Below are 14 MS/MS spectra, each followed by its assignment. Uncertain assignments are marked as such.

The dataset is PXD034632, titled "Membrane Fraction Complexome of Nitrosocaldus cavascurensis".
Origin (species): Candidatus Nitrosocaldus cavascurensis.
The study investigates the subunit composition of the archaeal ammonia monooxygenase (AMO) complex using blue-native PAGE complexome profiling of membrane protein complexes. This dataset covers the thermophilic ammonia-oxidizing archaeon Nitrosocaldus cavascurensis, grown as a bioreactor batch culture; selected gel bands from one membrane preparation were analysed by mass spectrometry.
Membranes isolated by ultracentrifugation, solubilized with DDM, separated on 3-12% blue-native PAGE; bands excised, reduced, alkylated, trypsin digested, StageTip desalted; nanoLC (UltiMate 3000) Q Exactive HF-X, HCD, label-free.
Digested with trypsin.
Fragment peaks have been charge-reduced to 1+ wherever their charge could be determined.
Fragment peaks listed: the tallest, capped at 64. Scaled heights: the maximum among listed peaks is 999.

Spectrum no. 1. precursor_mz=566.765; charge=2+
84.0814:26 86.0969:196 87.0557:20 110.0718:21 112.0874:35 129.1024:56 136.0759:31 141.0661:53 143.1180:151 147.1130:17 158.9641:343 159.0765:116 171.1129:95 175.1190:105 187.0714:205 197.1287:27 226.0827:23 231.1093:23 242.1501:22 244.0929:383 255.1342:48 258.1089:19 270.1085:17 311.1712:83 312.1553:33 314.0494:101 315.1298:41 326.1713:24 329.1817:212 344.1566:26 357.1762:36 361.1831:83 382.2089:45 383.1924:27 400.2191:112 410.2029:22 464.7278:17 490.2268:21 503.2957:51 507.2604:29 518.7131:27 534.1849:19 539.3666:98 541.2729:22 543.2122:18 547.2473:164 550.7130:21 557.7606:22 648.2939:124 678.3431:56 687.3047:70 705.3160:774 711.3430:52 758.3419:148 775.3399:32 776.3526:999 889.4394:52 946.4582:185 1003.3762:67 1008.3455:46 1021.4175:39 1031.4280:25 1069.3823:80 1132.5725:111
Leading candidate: GEGLAGTGEGER (confidence 99%)
PTMs: none | Formula: C44H73N15O20 | Intensity explained: 69% | Backbone bonds with an ion: 9 of 11 | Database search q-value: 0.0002 | Stretches of unproven order: G1-E2, G10-E11
Annotated peaks: 776.3526 -> y8, 705.3160 -> y7, 244.0929 -> b3, 329.1817 -> a4, 187.0714 -> b2, 86.0969 -> immonium L/I, 946.4582 -> y10, 547.2473 -> y5, 143.1180 -> int(GL-CO), 758.3419 -> y8-H2O, 648.2939 -> y6, 159.0765 -> a2, 175.1190 -> y1, 171.1129 -> int(GL), 361.1831 -> y3, 687.3047 -> y7-H2O, 889.4394 -> y9, 357.1762 -> b4, 112.0874 -> immonium R-NH3, 344.1566 -> y3-NH3, 226.0827 -> b3-H2O, 410.2029 -> b5-H2O, 557.7606 -> prec-H2O++, 242.1501 -> int(GLA), 490.2268 -> y4, 464.7278 -> y10-H2O++

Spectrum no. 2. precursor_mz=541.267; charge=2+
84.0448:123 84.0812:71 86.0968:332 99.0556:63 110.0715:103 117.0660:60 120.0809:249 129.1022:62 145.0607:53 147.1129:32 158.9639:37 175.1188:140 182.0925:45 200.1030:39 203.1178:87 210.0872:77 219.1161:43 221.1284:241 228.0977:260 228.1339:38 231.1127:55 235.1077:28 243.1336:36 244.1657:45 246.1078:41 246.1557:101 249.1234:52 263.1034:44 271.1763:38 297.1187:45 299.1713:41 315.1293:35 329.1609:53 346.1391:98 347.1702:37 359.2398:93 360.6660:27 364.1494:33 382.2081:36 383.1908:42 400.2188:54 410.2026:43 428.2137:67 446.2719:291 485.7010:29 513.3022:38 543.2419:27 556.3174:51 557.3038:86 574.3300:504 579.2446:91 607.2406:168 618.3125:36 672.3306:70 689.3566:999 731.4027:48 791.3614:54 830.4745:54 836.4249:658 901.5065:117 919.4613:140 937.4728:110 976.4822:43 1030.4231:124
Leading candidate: GSTFDQSLAR (confidence 99%)
PTMs: none | Formula: C45H72N14O17 | Intensity explained: 71% | Backbone bonds with an ion: 8 of 9 | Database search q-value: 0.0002 | Stretches of unproven order: G1-S2
Annotated peaks: 689.3566 -> y6, 836.4249 -> y7, 574.3300 -> y5, 86.0968 -> immonium L/I, 446.2719 -> y4, 228.0977 -> b3-H2O, 120.0809 -> immonium F, 221.1284 -> int(TF-CO), 175.1188 -> y1, 919.4613 -> y8-H2O, 84.0448 -> immonium Q-NH3, 937.4728 -> y8, 246.1557 -> y2, 346.1391 -> int(TFD-H2O), 359.2398 -> y3, 557.3038 -> y5-NH3, 672.3306 -> y6-NH3, 117.0660 -> a2, 231.1127 -> int(TF-H2O), 400.2188 -> int(QSLA), 145.0607 -> b2, 249.1234 -> int(TF), 556.3174 -> y5-H2O, 263.1034 -> int(FD), 410.2026 -> y7-NH3++, 246.1078 -> b3, 364.1494 -> int(TFD), 235.1077 -> int(FD-CO)

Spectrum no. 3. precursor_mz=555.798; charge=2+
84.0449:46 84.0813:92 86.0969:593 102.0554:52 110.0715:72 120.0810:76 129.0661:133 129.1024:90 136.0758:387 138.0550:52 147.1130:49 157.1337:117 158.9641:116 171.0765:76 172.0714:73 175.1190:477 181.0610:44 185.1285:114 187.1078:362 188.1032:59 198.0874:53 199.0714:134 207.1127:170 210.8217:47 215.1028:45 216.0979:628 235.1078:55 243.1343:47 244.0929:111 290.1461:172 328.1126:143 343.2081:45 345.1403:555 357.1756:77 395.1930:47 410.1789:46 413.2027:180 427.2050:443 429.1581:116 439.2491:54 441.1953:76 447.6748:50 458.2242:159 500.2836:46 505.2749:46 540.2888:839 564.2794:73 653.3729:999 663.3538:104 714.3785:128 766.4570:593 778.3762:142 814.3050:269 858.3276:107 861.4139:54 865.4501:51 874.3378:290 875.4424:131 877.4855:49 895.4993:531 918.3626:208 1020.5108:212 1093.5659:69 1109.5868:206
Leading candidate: TQEVHAAAGVK (confidence 40%)
Annotated peaks: 653.3729 -> y7, 458.2242 -> b4, 84.0813 -> immonium K-NH3, 129.1024 -> y1-H2O, 441.1953 -> b4-NH3, 110.0715 -> immonium H, 102.0554 -> immonium E, 147.1130 -> y1, 505.2749 -> y10++, 84.0449 -> immonium E-H2O

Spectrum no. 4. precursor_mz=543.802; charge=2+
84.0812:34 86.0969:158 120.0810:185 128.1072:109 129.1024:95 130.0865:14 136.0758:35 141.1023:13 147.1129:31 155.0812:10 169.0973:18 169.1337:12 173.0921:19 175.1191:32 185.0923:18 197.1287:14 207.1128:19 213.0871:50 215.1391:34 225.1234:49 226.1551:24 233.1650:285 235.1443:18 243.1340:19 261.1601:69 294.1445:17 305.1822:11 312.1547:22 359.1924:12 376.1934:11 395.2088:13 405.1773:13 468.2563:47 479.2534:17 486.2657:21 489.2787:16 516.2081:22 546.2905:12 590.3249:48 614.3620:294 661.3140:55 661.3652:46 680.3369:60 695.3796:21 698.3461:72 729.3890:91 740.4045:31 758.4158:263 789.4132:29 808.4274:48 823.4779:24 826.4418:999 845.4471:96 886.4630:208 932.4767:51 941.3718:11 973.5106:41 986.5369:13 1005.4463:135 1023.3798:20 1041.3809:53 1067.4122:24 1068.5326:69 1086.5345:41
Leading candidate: LFPDVRPDK (confidence 99%)
PTMs: none | Formula: C50H79N13O14 | Intensity explained: 57% | Backbone bonds with an ion: 6 of 8 | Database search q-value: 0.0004 | Stretches of unproven order: V5-R6, P7-D8
Annotated peaks: 826.4418 -> y7, 614.3620 -> y5, 233.1650 -> a2, 120.0810 -> immonium F, 86.0969 -> immonium L/I, 129.1024 -> y1-H2O, 729.3890 -> y6, 261.1601 -> b2, 680.3369 -> int(PDVRPD), 213.0871 -> int(PD), 808.4274 -> b7-NH3, 468.2563 -> int(PDVR), 973.5106 -> y8, 84.0812 -> immonium K-NH3, 147.1129 -> y1, 312.1547 -> int(PDV), 185.0923 -> int(PD-CO), 130.0865 -> y1-NH3, 359.1924 -> y3

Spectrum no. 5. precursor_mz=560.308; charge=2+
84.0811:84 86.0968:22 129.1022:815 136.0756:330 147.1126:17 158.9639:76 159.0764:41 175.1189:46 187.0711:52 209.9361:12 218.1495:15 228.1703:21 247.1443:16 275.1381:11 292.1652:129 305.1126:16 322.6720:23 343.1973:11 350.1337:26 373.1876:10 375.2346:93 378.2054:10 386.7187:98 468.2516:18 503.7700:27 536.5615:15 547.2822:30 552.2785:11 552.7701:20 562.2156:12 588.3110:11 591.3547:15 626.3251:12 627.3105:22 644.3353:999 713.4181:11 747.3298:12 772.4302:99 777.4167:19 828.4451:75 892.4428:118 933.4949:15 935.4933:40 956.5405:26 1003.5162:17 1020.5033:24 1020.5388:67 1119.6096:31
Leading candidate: VKDADLM[Oxidation]IAK (confidence 90%)
PTMs: oxidation on M7 | Formula: C48H86N12O16S | Intensity explained: 37% | Backbone bonds with an ion: 6 of 9 | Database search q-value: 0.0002 | Stretches of unproven order: A4-D5, L6-I8
Annotated peaks: 129.1022 -> y1-H2O, 892.4428 -> y8, 84.0811 -> immonium K-NH3, 828.4451 -> y8-CH4SO, 1020.5388 -> y9, 1119.6096 -> prec, 956.5405 -> y9-CH4SO, 86.0968 -> immonium L/I, 228.1703 -> b2, 777.4167 -> y7, 147.1126 -> y1, 1003.5162 -> y9-NH3, 591.3547 -> y5, 218.1495 -> y2, 713.4181 -> y7-CH4SO, 343.1973 -> b3

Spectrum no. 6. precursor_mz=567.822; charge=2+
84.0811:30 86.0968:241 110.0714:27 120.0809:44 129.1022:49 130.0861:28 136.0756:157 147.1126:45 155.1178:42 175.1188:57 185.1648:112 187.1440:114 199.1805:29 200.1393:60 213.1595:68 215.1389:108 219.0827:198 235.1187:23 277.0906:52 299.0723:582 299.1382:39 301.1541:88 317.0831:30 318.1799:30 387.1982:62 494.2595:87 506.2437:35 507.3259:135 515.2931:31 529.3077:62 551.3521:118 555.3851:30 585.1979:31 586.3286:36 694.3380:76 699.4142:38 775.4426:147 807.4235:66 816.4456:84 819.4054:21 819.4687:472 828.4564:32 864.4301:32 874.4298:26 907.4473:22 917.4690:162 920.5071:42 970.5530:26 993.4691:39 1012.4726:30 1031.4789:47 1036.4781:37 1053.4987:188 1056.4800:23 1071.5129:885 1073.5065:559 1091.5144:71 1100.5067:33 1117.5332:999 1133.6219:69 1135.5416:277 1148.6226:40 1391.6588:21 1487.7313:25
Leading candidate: TLIIAEPYSK (confidence 90%)
PTMs: none | Formula: C53H87N11O16 | Intensity explained: 14% | Backbone bonds with an ion: 5 of 9 | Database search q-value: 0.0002 | Stretches of unproven order: T1-L2, A5-E6, P7-S9
Annotated peaks: 86.0968 -> immonium L/I, 136.0756 -> immonium Y, 187.1440 -> a2, 215.1389 -> b2, 494.2595 -> y4, 694.3380 -> y6, 807.4235 -> y7, 129.1022 -> y1-H2O, 147.1126 -> y1, 920.5071 -> y8, 84.0811 -> immonium K-NH3, 130.0861 -> y1-NH3

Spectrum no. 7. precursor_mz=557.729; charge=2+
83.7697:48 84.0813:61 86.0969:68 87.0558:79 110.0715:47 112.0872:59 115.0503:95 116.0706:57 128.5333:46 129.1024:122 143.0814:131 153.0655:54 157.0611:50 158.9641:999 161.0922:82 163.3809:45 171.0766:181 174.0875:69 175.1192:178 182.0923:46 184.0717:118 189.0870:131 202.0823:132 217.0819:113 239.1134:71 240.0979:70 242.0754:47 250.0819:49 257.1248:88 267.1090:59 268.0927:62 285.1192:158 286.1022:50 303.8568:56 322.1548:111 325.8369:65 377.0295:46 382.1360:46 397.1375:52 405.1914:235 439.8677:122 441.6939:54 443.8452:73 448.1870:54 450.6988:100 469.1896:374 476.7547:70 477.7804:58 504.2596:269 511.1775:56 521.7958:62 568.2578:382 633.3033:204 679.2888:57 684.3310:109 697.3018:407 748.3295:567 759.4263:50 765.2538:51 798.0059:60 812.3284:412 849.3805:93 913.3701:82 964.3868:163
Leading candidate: GGSTDEVM[Oxidation]M[Oxidation]R (confidence 99%)
PTMs: oxidation on M8 and oxidation on M9 | Formula: C41H71N13O19S2 | Intensity explained: 50% | Backbone bonds with an ion: 8 of 9 | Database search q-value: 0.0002 | Stretches of unproven order: none
Annotated peaks: 748.3295 -> y6-CH4SO, 812.3284 -> y6, 697.3018 -> y5, 568.2578 -> y4, 469.1896 -> y3, 504.2596 -> y4-CH4SO, 405.1914 -> y3-CH4SO, 633.3033 -> y5-CH4SO, 175.1192 -> y1, 285.1192 -> b4-H2O, 202.0823 -> b3, 184.0717 -> b3-H2O, 322.1548 -> y2, 115.0503 -> b2, 849.3805 -> y7-CH4SO, 913.3701 -> y7, 87.0558 -> a2, 174.0875 -> a3, 112.0872 -> immonium R-NH3, 679.2888 -> y5-H2O, 448.1870 -> y7-H2O++

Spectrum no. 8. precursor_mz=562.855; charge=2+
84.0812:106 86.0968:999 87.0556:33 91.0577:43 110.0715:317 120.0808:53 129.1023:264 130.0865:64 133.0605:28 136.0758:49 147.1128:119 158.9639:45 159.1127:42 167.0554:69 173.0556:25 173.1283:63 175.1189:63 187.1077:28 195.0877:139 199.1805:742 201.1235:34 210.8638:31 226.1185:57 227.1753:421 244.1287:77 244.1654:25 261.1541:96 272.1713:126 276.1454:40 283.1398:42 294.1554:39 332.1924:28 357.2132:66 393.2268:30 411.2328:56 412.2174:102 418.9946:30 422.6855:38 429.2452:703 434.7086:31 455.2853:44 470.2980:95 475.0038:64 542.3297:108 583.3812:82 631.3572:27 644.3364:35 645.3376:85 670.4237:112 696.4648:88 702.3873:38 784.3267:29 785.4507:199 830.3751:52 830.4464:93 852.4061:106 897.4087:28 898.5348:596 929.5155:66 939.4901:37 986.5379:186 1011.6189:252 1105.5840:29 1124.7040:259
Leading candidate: ILLDKIPANK (confidence 99%)
PTMs: none | Formula: C52H93N13O14 | Intensity explained: 72% | Backbone bonds with an ion: 9 of 9 | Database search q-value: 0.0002 | Stretches of unproven order: none
Annotated peaks: 86.0968 -> immonium L/I, 199.1805 -> a2, 429.2452 -> y4, 898.5348 -> y8, 227.1753 -> b2, 129.1023 -> y1-H2O, 1124.7040 -> prec, 1011.6189 -> y9, 785.4507 -> y7, 147.1128 -> y1, 670.4237 -> y6, 542.3297 -> y5, 84.0812 -> immonium K-NH3, 412.2174 -> y4-NH3, 261.1541 -> y2, 470.2980 -> int(LLDK), 696.4648 -> b6, 583.3812 -> b5, 244.1287 -> y2-NH3, 357.2132 -> int(LDK), 130.0865 -> y1-NH3, 411.2328 -> y4-H2O, 455.2853 -> b4, 283.1398 -> int(PAN), 87.0556 -> immonium N, 393.2268 -> y7++, 332.1924 -> y3

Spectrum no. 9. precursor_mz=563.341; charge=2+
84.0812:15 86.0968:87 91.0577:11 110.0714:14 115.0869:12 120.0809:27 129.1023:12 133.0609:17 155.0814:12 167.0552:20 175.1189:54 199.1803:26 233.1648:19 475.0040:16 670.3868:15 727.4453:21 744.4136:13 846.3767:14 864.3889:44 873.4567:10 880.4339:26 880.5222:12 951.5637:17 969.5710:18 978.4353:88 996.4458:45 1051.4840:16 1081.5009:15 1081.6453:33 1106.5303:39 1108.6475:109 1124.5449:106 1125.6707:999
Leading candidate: RLEGLTPLAR (confidence 90%)
PTMs: none | Formula: C49H88N16O14 | Intensity explained: 62% | Backbone bonds with an ion: 5 of 9 | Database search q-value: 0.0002 | Stretches of unproven order: L2-E3, G4-T6, P7-L8
Annotated peaks: 1125.6707 -> prec, 86.0968 -> immonium L/I, 175.1189 -> y1, 727.4453 -> y7, 969.5710 -> y9, 951.5637 -> b9, 670.3868 -> b6, 880.5222 -> b8

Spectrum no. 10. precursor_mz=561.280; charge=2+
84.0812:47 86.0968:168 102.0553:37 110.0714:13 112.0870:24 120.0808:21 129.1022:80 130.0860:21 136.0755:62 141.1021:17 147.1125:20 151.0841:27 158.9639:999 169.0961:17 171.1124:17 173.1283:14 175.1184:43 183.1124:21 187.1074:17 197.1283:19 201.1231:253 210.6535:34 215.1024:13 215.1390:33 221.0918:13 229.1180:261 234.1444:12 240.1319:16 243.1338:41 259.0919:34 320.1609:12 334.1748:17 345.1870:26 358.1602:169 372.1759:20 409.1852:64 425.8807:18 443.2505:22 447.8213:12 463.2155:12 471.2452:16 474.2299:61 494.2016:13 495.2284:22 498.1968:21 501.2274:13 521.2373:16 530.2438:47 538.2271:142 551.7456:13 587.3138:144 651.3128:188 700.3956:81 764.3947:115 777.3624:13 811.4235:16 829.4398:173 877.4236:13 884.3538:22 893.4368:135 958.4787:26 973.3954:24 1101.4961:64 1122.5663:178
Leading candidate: VEEIIESM[Oxidation]R (confidence 99%)
PTMs: oxidation on M8 | Formula: C46H80N12O18S | Intensity explained: 50% | Backbone bonds with an ion: 6 of 8 | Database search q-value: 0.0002 | Stretches of unproven order: V1-E2, S7-M8
Annotated peaks: 229.1180 -> b2, 201.1231 -> a2, 651.3128 -> y5, 829.4398 -> y7-CH4SO, 358.1602 -> b3, 86.0968 -> immonium L/I, 587.3138 -> y5-CH4SO, 538.2271 -> y4, 893.4368 -> y7, 764.3947 -> y6, 700.3956 -> y6-CH4SO, 409.1852 -> y3, 474.2299 -> y4-CH4SO, 175.1184 -> y1, 102.0553 -> immonium E, 345.1870 -> y3-CH4SO, 958.4787 -> y8-CH4SO, 112.0870 -> immonium R-NH3, 443.2505 -> a4, 372.1759 -> int(EEI), 471.2452 -> b4

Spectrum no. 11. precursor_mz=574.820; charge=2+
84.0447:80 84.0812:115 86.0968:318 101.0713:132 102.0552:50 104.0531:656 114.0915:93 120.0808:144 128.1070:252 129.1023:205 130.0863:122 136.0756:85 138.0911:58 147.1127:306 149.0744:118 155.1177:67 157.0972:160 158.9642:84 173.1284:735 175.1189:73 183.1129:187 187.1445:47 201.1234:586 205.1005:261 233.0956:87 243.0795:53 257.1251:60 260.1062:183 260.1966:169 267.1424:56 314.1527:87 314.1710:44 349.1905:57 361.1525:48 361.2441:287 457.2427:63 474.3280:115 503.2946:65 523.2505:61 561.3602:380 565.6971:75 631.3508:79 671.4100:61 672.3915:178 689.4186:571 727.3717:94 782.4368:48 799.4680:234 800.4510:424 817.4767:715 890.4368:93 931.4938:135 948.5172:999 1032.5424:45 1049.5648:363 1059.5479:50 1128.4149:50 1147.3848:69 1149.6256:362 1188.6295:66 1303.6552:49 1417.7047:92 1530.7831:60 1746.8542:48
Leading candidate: VTMQQSLTLK (confidence 99%)
PTMs: none | Formula: C49H89N13O16S | Intensity explained: 76% | Backbone bonds with an ion: 9 of 9 | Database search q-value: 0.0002 | Stretches of unproven order: none
Annotated peaks: 948.5172 -> y8, 173.1284 -> a2, 817.4767 -> y7, 104.0531 -> immonium M, 201.1234 -> b2, 689.4186 -> y6, 800.4510 -> y7-NH3, 561.3602 -> y5, 1049.5648 -> y9, 86.0968 -> immonium L/I, 147.1127 -> y1, 361.2441 -> y3, 205.1005 -> int(TM-CO), 799.4680 -> y7-H2O, 129.1023 -> y1-H2O, 183.1129 -> b2-H2O, 260.1062 -> int(MQ), 672.3915 -> y6-NH3, 260.1966 -> y2, 931.4938 -> y8-NH3, 101.0713 -> immonium Q, 130.0863 -> y1-NH3, 84.0812 -> immonium K-NH3, 474.3280 -> y4, 314.1527 -> b3-H2O, 233.0956 -> int(TM), 84.0447 -> immonium Q-NH3, 457.2427 -> int(QQSL), 671.4100 -> y6-H2O, 257.1251 -> int(QQ), 361.1525 -> int(TMQ), 1032.5424 -> y9-NH3

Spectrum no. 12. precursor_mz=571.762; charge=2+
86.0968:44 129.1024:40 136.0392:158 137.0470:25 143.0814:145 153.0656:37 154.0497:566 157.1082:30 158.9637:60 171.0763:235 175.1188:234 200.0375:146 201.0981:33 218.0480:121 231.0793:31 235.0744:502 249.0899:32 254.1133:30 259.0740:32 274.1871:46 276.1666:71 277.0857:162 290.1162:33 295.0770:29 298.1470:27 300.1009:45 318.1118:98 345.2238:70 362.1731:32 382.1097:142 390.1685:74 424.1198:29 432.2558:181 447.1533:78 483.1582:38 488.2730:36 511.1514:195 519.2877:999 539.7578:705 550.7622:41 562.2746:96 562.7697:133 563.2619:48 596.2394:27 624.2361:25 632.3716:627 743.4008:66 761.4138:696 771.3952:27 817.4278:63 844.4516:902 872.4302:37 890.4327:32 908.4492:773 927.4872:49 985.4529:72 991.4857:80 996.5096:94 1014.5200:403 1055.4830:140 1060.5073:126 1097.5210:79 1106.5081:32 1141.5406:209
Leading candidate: SM[Oxidation]M[Oxidation]EISSAVR (confidence 99%)
PTMs: oxidation on M2 and oxidation on M3 | Formula: C44H79N13O18S2 | Intensity explained: 63% | Backbone bonds with an ion: 9 of 9 | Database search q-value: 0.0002 | Stretches of unproven order: none
Annotated peaks: 519.2877 -> y5, 844.4516 -> y8-CH4SO, 908.4492 -> y8, 761.4138 -> y7, 632.3716 -> y6, 235.0744 -> b2, 171.0763 -> b2-CH4SO, 175.1188 -> y1, 511.1514 -> b4, 432.2558 -> y4, 277.0857 -> int(M[Oxidation]E), 382.1097 -> b3, 1055.4830 -> y9, 318.1118 -> b3-CH4SO, 991.4857 -> y9-CH4SO, 447.1533 -> b4-CH4SO, 390.1685 -> int(M[Oxidation]EI), 345.2238 -> y3, 743.4008 -> y7-H2O, 274.1871 -> y2, 86.0968 -> immonium L/I, 483.1582 -> a4, 249.0899 -> int(M[Oxidation]E-CO), 890.4327 -> y8-H2O, 259.0740 -> int(M[Oxidation]E-H2O), 157.1082 -> y1-H2O, 424.1198 -> int(M[Oxidation]M[Oxidation]E), 295.0770 -> int(M[Oxidation]M[Oxidation]), 596.2394 -> a5, 624.2361 -> b5

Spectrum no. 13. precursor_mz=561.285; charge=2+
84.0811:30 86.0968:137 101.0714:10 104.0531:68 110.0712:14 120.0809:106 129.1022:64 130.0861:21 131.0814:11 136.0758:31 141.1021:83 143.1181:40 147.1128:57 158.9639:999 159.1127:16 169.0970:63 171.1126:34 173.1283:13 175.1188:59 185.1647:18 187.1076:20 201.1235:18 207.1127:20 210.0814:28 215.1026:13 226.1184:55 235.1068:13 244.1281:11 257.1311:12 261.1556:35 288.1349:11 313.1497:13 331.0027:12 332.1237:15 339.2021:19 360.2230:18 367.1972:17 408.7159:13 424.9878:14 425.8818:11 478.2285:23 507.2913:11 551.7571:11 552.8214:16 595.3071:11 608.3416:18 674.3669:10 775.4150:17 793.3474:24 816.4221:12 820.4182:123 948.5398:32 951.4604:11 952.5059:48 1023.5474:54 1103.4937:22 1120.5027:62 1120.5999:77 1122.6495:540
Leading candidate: GIMPQIDYGK (confidence 99%)
PTMs: none | Formula: C50H80N12O15S | Intensity explained: 20% | Backbone bonds with an ion: 5 of 9 | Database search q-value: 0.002 | Stretches of unproven order: G1-I2, P4-Q5, I6-D7, Y8-G9
Annotated peaks: 86.0968 -> immonium L/I, 820.4182 -> y7, 104.0531 -> immonium M, 129.1022 -> y1-H2O, 147.1128 -> y1, 143.1181 -> a2, 171.1126 -> b2, 136.0758 -> immonium Y, 84.0811 -> immonium K-NH3, 130.0861 -> y1-NH3, 187.1076 -> y2-NH3, 367.1972 -> y3, 951.4604 -> y8, 595.3071 -> y5, 101.0714 -> immonium Q

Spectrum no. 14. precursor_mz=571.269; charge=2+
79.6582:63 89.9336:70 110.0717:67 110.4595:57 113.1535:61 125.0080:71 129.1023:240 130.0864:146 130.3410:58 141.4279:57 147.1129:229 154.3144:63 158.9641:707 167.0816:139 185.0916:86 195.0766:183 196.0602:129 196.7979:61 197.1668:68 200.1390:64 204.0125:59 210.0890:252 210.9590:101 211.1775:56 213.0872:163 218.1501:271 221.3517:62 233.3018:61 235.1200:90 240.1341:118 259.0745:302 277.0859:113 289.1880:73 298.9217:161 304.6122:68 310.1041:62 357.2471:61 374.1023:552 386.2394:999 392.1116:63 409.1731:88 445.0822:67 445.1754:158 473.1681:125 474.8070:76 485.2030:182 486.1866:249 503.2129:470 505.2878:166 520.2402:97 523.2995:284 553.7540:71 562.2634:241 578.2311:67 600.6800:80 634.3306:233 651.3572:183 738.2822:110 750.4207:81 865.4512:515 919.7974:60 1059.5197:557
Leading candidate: EM[Oxidation]DVQHPAAK (confidence 99%)
PTMs: oxidation on M2 | Formula: C47H76N14O17S | Intensity explained: 50% | Backbone bonds with an ion: 8 of 9 | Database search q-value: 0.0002 | Stretches of unproven order: E1-M2
Annotated peaks: 386.2394 -> y4, 374.1023 -> b3-H2O, 865.4512 -> y8, 259.0745 -> b2-H2O, 523.2995 -> y5, 218.1501 -> y2, 562.2634 -> prec-H2O++, 129.1023 -> y1-H2O, 634.3306 -> y6-NH3, 147.1129 -> y1, 651.3572 -> y6, 213.0872 -> b2-CH4SO, 130.0864 -> y1-NH3, 473.1681 -> b4-H2O, 240.1341 -> int(PAA), 277.0859 -> b2, 738.2822 -> b6-H2O, 235.1200 -> int(HP), 750.4207 -> y7, 289.1880 -> y3, 110.0717 -> immonium H, 200.1390 -> y2-H2O, 392.1116 -> b3